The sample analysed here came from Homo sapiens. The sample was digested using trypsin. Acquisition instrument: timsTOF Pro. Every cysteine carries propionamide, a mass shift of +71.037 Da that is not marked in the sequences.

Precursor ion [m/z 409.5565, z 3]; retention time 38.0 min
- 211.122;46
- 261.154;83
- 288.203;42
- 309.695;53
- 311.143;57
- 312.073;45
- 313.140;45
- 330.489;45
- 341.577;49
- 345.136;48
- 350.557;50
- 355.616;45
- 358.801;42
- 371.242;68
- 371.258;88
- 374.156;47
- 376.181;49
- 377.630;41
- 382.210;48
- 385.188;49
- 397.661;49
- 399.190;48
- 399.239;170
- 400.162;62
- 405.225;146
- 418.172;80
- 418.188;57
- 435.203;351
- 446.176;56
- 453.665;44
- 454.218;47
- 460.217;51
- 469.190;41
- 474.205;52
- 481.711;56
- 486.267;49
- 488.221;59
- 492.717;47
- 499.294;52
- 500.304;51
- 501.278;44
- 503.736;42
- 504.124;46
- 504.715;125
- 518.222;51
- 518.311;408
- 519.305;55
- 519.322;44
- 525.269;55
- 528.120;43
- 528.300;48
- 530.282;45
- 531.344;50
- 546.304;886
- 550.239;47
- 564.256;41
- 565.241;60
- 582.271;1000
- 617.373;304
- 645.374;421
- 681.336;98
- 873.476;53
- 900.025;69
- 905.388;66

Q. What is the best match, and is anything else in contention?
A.
* LREFVFCNK	90%

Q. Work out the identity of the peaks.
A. 261.154 -> y2, 435.203 -> y3, 582.271 -> y4, 681.336 -> y5, 399.239 -> b3, 546.304 -> b4, 645.374 -> b5, 418.172 -> y3-NH3, 565.241 -> y4-NH3, 382.210 -> b3-NH3, 528.300 -> b4-H2O, 371.242 -> a3, 518.311 -> a4

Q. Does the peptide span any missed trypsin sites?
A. 1 left uncut: after R2.